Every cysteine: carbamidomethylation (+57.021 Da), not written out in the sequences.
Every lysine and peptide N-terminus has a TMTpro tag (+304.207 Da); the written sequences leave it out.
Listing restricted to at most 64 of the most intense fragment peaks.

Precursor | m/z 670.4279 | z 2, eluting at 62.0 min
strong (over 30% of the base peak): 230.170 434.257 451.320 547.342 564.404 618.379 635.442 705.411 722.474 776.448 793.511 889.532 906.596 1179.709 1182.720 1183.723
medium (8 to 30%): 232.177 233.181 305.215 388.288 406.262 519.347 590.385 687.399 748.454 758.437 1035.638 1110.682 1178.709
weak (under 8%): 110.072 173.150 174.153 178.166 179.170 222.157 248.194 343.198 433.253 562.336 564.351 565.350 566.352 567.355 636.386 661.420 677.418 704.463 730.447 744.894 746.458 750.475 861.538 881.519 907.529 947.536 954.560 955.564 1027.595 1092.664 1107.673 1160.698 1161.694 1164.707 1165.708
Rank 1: ELASALK, 0.90 / ELASAIK, 0.10
The sequence fits with Ile and with Leu.
Molecular formula: C48[13C]14H108N10[15N]4O17
Bond coverage: 6 of 6
Residues whose order the peaks leave open: none
Matched peaks, assuming the first:
ion	m/z
intact tag	305.215
int(LASA)	343.198
a1	406.262
b1	434.257
y1	451.320
a2	519.347
b2	547.342
y2	564.404
a3	590.385
b3	618.379
y3	635.442
precursor-H2O 2+	661.420
a4	677.418
b4-H2O	687.399
y4-H2O	704.463
b4	705.411
y4	722.474
a5	748.454
b5-H2O	758.437
b5	776.448
y5	793.511
a6	861.538
b6	889.532
y6	906.596

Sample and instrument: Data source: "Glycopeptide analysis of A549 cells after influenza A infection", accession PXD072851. Sample details: organism: Homo sapiens; influenza A virus; strain: A549; material: cells; fraction: F13. The sample was digested using trypsin. Frag. method: HCD.